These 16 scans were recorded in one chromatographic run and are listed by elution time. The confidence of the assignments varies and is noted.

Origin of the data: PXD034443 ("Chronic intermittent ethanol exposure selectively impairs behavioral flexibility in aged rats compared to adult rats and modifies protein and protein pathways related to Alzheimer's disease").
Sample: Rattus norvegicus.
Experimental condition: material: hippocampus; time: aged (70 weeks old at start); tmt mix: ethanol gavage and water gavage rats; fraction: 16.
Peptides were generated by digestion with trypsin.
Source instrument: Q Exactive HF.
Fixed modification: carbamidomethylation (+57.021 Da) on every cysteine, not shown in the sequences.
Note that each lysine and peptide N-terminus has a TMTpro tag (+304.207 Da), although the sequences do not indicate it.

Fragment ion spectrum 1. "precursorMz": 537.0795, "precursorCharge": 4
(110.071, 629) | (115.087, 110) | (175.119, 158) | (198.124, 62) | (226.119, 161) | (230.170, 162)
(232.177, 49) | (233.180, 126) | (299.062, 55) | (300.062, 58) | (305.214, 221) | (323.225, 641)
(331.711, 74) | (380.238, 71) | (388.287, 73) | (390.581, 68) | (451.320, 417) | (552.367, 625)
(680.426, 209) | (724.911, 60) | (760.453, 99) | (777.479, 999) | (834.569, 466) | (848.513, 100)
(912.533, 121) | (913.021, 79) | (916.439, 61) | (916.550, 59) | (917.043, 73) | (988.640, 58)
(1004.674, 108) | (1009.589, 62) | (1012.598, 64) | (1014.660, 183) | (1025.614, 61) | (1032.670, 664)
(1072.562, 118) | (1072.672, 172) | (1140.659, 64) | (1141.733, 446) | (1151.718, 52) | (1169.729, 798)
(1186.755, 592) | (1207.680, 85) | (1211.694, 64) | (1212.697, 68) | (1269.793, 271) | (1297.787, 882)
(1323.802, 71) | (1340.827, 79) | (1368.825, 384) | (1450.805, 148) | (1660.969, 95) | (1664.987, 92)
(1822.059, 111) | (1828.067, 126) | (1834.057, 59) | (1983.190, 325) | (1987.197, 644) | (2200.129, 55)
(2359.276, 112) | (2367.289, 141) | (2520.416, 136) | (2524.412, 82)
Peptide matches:
- PKPTHQAPQTK | 99%
Precursor mass error: +0.1 ppm; Share of listed intensity explained: 60%; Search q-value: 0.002; Stretches of unproven order: P1-K2, P3-T4
Marked peaks: 451.320 y1; 552.367 y2; 680.426 y3; 777.479 y4; 848.513 y5; 834.569 b2; 1032.670 b4; 1169.729 b5; 390.581 b5^3+; 1297.787 b6; 1368.825 b7; 331.711 y3-18^2+; 760.453 y4-17; 380.238 y4-18^2+; 1014.660 b4-18; 1151.718 b5-18; 1004.674 a4; 1141.733 a5; 1269.793 a6; 1340.827 a7; 198.124 internal PQ-28; 226.119 internal PQ; 110.071 Imm-H; 305.214 whole tag

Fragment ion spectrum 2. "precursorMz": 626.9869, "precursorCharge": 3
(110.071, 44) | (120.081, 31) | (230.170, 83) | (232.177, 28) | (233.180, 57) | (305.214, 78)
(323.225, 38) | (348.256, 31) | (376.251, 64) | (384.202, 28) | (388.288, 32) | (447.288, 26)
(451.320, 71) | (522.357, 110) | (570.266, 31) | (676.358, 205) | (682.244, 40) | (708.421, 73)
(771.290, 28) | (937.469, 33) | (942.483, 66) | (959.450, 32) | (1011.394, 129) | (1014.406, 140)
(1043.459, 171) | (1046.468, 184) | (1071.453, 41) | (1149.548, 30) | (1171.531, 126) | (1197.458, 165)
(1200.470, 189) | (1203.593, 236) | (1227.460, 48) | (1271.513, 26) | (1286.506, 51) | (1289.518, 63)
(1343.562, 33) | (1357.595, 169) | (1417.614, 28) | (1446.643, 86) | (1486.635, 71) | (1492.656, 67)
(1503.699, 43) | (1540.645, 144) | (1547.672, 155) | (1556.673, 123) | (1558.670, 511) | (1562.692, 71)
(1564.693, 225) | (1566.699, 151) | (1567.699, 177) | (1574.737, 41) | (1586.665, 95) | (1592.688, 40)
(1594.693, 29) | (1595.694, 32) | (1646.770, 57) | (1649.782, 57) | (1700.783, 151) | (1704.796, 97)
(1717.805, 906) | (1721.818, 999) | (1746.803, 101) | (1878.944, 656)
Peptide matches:
- AANDFNPDADAK with a sodium ion in place of a proton (+21.982 Da) (unlocalised) | 90%
Marked peaks: 451.320 y1; 522.357 y2; 708.421 y4; 942.483 y6; 1203.593 y8; 1503.699 y11; 376.251 b1; 447.288 b2; 676.358 b4; 937.469 b6; 1171.531 b8; 1357.595 b10; 348.256 a1; 1878.944 p; 120.081 Imm-F; 305.214 whole tag

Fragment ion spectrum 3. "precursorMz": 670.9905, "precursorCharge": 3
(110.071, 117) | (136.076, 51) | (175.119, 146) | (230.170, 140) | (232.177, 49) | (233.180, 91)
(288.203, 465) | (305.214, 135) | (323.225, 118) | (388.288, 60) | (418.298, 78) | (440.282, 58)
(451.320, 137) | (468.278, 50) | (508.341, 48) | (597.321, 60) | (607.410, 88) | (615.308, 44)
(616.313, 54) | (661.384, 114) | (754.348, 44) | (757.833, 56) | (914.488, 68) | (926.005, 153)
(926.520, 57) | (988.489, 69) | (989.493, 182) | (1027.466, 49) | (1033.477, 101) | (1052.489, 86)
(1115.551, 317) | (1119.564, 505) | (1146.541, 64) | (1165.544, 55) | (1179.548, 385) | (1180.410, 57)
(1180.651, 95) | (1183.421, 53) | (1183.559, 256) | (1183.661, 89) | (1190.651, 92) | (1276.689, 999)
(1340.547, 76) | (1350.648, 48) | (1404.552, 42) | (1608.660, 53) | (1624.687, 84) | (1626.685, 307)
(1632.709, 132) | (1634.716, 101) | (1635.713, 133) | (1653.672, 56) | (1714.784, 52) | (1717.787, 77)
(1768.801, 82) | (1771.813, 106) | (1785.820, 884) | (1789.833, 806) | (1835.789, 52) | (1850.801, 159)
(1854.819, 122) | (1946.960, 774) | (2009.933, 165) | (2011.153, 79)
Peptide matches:
- YEASYDM[Oxidation]SDVGK, carrying a sodium ion in place of a proton (+21.982 Da) at an undetermined site | 40%
Marked peaks: 451.320 y1; 508.341 y2; 607.410 y3; 468.278 b1; 597.321 b2; 1033.477 b6; 1404.552 b9; 914.488 y6-64; 1350.648 y10-64; 440.282 a1; 136.076 Imm-Y; 305.214 whole tag

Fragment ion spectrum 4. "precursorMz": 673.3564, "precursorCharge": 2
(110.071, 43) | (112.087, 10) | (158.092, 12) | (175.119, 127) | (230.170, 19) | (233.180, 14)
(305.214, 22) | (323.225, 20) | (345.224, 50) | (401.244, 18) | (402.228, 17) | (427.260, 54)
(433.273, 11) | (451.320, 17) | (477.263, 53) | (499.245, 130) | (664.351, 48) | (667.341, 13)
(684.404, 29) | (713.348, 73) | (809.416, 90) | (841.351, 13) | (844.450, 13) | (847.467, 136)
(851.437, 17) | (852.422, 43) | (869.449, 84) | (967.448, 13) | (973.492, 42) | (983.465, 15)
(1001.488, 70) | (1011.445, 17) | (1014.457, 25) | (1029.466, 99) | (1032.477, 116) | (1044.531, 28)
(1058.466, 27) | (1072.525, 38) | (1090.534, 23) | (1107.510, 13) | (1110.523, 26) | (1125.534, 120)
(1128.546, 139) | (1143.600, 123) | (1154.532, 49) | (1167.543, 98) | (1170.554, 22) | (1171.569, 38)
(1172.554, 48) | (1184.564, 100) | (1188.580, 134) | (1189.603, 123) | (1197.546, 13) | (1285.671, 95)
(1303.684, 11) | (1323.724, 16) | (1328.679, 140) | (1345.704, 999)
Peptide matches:
- GDYPLEAVR with a sodium ion in place of a proton (+21.982 Da) (unlocalised) | 90%
Marked peaks: 175.119 y1; 345.224 y3; 684.404 y6; 847.467 y7; 499.245 b2; 1001.488 b6; 1072.525 b7; 158.092 y1-17; 967.448 y8-17; 973.492 a6; 1044.531 a7; 664.351 p-18^2+; 1345.704 p; 112.087 Imm-R-17; 305.214 whole tag

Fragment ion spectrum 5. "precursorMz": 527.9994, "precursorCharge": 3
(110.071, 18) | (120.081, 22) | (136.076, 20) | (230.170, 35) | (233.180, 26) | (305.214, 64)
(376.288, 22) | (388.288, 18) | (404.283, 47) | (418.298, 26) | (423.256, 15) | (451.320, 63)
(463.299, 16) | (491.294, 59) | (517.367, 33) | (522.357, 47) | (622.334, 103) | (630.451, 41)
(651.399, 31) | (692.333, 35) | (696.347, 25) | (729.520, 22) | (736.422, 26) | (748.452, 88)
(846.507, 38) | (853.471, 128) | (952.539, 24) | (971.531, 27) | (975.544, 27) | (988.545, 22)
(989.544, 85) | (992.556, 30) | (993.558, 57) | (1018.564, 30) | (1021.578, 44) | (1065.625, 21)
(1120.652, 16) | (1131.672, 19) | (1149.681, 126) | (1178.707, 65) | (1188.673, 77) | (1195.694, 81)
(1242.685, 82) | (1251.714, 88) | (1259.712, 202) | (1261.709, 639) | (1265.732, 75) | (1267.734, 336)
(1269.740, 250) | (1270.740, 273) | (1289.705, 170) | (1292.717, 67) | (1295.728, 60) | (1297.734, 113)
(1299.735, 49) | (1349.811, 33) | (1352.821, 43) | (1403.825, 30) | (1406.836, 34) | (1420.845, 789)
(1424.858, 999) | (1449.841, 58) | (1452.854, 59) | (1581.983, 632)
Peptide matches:
- VLLVPGPEK with a sodium ion in place of a proton (+21.982 Da); the site is not settled | 40%
Marked peaks: 451.320 y1; 853.471 y5; 952.539 y6; 1065.625 y7; 1178.707 y8; 404.283 b1; 517.367 b2; 630.451 b3; 729.520 b4; 1131.672 b8; 376.288 a1; 1581.983 p; 305.214 whole tag

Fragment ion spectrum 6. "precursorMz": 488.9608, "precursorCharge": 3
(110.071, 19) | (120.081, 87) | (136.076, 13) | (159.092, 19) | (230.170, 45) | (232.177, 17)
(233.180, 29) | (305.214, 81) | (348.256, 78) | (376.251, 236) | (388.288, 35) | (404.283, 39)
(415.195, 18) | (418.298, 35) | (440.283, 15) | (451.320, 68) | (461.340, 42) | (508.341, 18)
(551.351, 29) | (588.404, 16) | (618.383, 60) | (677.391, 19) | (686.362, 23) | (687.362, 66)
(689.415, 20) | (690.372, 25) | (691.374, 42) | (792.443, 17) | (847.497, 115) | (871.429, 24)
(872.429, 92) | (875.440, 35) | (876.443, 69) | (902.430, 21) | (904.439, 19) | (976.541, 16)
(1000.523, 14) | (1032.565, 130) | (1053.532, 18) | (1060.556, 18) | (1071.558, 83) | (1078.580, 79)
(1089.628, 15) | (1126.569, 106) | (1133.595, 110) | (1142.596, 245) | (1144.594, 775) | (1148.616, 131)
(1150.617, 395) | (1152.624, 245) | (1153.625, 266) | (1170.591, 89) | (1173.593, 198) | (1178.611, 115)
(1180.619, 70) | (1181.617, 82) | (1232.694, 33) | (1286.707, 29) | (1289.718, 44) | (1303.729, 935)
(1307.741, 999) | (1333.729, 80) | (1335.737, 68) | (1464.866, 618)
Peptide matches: no peptide assigned

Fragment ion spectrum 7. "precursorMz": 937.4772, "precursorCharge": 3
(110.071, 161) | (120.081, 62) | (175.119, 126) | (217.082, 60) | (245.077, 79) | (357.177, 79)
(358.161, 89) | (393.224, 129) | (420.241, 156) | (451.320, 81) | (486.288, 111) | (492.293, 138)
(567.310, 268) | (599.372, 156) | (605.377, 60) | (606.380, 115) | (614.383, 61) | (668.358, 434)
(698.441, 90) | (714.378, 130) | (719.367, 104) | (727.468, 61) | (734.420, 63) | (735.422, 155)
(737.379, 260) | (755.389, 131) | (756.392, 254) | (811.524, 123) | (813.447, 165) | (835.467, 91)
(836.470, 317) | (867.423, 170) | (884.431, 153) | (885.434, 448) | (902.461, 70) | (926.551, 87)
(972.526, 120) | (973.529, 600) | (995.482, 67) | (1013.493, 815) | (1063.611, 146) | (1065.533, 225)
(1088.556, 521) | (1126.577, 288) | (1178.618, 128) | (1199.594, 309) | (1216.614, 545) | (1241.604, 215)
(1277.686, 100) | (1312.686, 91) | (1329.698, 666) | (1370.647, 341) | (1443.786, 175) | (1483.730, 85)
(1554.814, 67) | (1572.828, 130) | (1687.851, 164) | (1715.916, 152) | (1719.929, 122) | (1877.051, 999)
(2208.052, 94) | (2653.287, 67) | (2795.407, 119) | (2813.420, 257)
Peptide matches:
- DFTSEQ[Deamidated]IDEILQNHTEIVFAR | 95%
Precursor mass error: +0.1 ppm; Share of listed intensity explained: 19%; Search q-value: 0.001; Species: Rattus norvegicus; Stretches of unproven order: Q6-N13, F19-A20
Marked peaks: 175.119 y1; 393.224 y3; 492.293 y4; 605.377 y5; 734.420 y6; 835.467 y7; 972.526 y8; 420.241 b1; 567.310 b2; 668.358 b3; 755.389 b4; 884.431 b5; 737.379 b4-18; 358.161 internal Q[Deamidated]ID; 110.071 Imm-H; 120.081 Imm-F

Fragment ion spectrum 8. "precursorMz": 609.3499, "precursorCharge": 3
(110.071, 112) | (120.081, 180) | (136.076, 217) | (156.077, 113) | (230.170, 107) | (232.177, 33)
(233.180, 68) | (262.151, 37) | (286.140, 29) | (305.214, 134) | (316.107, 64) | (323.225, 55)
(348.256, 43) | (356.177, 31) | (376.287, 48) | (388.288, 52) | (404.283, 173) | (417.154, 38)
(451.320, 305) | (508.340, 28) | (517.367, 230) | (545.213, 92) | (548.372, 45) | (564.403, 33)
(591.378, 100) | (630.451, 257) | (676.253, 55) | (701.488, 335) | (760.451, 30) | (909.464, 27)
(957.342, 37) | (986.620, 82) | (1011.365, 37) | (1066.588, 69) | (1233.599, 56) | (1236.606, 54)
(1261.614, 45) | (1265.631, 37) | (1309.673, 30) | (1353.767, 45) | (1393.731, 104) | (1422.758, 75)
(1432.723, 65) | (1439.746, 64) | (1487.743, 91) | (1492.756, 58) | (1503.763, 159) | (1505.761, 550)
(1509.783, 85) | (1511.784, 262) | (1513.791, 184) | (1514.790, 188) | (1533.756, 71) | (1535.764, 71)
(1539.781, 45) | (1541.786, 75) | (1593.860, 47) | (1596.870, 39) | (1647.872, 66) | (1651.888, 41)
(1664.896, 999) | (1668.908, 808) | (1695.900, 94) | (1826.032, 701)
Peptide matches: not identified

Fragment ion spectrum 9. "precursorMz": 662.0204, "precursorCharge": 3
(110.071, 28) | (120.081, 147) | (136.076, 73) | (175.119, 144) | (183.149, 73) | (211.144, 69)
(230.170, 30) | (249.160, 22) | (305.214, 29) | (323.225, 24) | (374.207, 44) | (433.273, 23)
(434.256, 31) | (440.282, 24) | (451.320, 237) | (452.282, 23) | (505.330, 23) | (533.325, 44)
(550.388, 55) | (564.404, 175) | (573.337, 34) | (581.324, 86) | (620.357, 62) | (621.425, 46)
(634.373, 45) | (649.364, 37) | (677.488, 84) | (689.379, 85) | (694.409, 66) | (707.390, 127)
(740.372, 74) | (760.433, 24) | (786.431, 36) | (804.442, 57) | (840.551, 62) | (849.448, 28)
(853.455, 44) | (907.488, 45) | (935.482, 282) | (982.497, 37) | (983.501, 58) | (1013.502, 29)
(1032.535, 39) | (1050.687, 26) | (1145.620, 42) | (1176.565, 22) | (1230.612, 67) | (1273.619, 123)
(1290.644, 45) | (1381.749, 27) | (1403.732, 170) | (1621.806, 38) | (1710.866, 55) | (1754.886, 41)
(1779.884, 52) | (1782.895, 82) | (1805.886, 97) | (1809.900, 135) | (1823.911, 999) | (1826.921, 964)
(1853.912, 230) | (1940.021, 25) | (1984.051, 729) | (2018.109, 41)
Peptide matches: unknown

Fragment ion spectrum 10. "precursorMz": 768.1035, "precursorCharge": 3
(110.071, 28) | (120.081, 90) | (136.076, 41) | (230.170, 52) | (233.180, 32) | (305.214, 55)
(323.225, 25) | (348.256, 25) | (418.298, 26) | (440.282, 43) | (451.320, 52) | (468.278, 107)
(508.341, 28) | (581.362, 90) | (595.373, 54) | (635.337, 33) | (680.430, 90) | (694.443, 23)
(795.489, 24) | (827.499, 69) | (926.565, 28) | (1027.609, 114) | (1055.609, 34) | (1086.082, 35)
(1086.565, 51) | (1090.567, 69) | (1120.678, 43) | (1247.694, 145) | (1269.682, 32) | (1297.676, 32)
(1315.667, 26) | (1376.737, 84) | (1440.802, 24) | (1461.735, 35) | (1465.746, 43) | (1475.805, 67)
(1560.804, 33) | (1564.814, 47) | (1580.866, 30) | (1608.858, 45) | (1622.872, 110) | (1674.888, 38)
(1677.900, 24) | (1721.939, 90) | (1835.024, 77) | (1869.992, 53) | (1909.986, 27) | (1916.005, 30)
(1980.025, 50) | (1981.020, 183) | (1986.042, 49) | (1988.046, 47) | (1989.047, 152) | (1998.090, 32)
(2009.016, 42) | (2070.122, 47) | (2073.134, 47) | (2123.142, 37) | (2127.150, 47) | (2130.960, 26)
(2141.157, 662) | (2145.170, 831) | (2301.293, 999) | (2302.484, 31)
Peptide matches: no peptide assigned

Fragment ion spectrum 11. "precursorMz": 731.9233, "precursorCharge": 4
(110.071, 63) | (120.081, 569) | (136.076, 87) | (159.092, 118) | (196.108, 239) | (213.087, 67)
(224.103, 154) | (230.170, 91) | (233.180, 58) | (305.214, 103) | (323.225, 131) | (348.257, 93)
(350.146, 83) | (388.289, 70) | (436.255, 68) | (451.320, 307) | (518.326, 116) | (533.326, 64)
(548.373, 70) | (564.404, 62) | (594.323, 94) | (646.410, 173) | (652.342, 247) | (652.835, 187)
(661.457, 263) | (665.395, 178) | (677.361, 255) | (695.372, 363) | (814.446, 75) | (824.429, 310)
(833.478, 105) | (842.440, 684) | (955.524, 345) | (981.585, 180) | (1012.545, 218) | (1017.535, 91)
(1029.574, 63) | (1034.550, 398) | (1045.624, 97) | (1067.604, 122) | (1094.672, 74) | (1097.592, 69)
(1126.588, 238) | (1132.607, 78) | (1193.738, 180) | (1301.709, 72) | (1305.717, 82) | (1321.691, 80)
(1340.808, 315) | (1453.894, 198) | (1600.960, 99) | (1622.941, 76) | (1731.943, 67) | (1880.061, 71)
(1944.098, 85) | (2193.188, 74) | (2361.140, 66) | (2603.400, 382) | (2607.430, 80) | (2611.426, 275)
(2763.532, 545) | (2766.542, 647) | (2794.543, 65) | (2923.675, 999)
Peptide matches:
- KEDLVFIFWAPESAPLK + a sodium ion in place of a proton (+21.982 Da) (site open) | 90%
Marked peaks: 451.320 y1; 564.404 y2; 661.457 y3; 1067.604 y7; 1731.943 y12; 1944.098 y14; 981.585 b3; 1094.672 b4; 1193.738 b5; 1340.808 b6; 1453.894 b7; 1600.960 b8; 2193.188 b13; 1132.607 b14^2+; 120.081 Imm-F; 159.092 Imm-W; 305.214 whole tag

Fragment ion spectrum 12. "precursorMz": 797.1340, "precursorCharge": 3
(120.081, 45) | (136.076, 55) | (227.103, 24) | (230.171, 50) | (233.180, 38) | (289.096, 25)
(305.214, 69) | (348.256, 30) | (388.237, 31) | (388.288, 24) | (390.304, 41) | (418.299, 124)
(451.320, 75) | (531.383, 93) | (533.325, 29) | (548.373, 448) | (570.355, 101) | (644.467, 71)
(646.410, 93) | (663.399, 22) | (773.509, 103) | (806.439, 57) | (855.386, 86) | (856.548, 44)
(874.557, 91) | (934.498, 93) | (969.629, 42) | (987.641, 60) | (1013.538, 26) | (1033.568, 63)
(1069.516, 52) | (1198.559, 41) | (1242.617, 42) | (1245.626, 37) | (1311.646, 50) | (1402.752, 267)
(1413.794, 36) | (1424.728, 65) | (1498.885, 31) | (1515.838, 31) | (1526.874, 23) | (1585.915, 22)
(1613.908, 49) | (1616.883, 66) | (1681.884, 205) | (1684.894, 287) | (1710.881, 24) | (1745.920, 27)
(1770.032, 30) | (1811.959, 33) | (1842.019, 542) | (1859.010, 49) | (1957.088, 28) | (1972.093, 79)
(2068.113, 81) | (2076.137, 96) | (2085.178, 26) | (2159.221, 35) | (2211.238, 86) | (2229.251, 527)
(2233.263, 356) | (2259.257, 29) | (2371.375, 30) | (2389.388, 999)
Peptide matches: no reliable match

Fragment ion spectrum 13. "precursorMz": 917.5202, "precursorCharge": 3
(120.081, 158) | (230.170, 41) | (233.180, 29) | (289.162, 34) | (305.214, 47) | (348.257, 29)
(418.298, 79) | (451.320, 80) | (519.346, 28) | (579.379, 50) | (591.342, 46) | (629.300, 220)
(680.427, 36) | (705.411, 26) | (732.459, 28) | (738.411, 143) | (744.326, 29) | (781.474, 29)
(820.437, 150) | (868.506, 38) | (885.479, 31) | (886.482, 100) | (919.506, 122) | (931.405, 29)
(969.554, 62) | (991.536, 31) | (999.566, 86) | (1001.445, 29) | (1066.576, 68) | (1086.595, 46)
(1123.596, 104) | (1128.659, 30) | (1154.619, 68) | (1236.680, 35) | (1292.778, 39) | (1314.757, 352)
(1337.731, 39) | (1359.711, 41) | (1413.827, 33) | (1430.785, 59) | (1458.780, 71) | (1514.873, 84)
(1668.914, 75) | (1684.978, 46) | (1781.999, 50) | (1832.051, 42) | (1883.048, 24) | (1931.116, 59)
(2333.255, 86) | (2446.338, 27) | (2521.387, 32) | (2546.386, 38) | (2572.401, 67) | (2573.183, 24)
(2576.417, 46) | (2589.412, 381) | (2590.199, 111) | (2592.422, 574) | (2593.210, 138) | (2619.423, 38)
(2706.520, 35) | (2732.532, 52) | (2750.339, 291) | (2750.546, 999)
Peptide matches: unknown

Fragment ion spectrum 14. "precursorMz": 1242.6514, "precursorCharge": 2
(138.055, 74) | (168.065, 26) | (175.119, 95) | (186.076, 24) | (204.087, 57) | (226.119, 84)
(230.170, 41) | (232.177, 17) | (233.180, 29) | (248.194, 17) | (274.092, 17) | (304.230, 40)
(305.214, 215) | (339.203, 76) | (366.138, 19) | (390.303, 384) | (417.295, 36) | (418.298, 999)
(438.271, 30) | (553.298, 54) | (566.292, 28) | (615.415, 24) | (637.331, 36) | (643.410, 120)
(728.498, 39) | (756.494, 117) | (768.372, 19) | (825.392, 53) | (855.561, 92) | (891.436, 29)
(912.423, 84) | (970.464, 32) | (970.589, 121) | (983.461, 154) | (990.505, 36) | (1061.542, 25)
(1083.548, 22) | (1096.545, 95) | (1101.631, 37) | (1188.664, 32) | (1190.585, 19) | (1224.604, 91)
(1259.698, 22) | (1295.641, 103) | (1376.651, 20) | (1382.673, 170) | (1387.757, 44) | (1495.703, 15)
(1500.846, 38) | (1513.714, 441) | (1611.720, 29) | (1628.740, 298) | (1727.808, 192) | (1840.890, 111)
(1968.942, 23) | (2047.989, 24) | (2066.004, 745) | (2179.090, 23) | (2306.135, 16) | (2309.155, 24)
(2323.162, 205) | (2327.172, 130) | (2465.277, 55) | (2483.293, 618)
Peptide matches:
- LPQLVDMSAQIASGMAYVER selected as M+1 | 99%
Share of listed intensity explained: 85%; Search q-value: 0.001; Species: Rattus norvegicus; Stretches of unproven order: Y17-E19
Marked peaks: 175.119 y1; 566.292 y4; 637.331 y5; 768.372 y6; 825.392 y7; 912.423 y8; 983.461 y9; 1096.545 y10; 1224.604 y11; 1295.641 y12; 1382.673 y13; 1513.714 y14; 1628.740 y15; 1727.808 y16; 1840.890 y17; 1968.942 y18; 2066.004 y19; 418.298 b1; 643.410 b3; 756.494 b4; 855.561 b5; 970.589 b6; 1101.631 b7; 1188.664 b8; 1259.698 b9; 1387.757 b10; 1500.846 b11; 1495.703 y14-18; 1611.720 y15-17; 2047.989 y19-18; 390.303 a1; 615.415 a3; 728.498 a4; 2483.293 p; 226.119 internal PQ; 339.203 internal PQL; 438.271 internal PQLV; 553.298 internal PQLVD; 305.214 whole tag

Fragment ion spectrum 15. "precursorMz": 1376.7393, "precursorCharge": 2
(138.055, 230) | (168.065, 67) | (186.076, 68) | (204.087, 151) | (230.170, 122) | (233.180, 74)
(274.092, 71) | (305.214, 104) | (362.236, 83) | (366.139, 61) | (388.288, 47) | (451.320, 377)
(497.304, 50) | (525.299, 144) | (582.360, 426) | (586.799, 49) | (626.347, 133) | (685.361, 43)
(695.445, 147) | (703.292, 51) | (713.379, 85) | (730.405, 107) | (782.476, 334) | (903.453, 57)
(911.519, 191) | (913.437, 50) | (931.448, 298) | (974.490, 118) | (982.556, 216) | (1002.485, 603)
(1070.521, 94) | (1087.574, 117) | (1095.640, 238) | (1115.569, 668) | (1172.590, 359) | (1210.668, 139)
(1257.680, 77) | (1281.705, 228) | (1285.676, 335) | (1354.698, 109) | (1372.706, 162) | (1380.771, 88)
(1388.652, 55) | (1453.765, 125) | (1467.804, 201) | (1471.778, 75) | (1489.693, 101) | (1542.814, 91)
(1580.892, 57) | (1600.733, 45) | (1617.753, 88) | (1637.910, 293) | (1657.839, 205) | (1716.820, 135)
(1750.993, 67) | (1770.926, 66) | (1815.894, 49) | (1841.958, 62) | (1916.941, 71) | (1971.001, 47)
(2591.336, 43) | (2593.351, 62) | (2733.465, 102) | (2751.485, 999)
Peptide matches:
- GYTSW[Dioxidation]AIGLSVADLAESIMK | 90%
Precursor mass error: -0.4 ppm; Share of listed intensity explained: 71%; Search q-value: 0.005; Stretches of unproven order: none
Marked peaks: 451.320 y1; 582.360 y2; 695.445 y3; 782.476 y4; 911.519 y5; 982.556 y6; 1095.640 y7; 1210.668 y8; 1281.705 y9; 1380.771 y10; 1467.804 y11; 1580.892 y12; 1637.910 y13; 1750.993 y14; 362.236 b1; 525.299 b2; 626.347 b3; 713.379 b4; 931.448 b5; 1002.485 b6; 1115.569 b7; 1172.590 b8; 1285.676 b9; 1372.706 b10; 1471.778 b11; 1542.814 b12; 1657.839 b13; 1770.926 b14; 1841.958 b15; 1971.001 b16; 913.437 b5-18; 1354.698 b10-18; 1453.765 b11-18; 497.304 a2; 903.453 a5; 974.490 a6; 1087.574 a7; 1257.680 a9; 305.214 whole tag

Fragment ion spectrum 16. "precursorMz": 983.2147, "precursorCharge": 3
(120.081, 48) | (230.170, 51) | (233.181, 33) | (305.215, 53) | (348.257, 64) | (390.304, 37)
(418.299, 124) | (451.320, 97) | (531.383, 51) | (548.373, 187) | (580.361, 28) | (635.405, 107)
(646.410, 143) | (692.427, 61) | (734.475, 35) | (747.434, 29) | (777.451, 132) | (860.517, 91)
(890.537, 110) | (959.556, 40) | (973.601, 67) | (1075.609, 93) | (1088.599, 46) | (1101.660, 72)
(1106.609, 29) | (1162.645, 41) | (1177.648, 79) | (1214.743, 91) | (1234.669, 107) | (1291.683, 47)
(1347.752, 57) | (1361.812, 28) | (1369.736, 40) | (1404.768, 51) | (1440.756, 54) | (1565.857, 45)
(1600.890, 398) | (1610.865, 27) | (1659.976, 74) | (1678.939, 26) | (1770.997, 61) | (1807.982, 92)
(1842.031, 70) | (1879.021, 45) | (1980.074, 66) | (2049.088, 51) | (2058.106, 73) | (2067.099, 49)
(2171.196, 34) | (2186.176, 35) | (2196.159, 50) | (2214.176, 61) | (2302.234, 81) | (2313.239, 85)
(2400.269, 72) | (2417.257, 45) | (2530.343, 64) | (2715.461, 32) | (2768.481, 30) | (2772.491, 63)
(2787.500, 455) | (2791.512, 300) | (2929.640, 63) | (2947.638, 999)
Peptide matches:
- LIDMLSEAGLPVIEATSFVSPK with a sodium ion in place of a proton (+21.982 Da); the site is not settled | 90%
Species: Rattus norvegicus
Marked peaks: 451.320 y1; 548.373 y2; 635.405 y3; 734.475 y4; 1291.683 y9; 1404.768 y10; 1600.890 y12; 1770.997 y14; 1842.031 y15; 2058.106 y17; 2171.196 y18; 2302.234 y19; 2417.257 y20; 2530.343 y21; 418.299 b1; 531.383 b2; 646.410 b3; 777.451 b4; 890.537 b5; 1106.609 b7; 1177.648 b8; 1234.669 b9; 1347.752 b10; 1807.982 b14; 1879.021 b15; 1980.074 b16; 2067.099 b17; 2214.176 b18; 2313.239 b19; 2400.269 b20; 959.556 b6-18; 1088.599 b7-18; 2049.088 b17-18; 2196.159 b18-18; 390.304 a1; 2186.176 a18; 2947.638 p; 120.081 Imm-F; 305.215 whole tag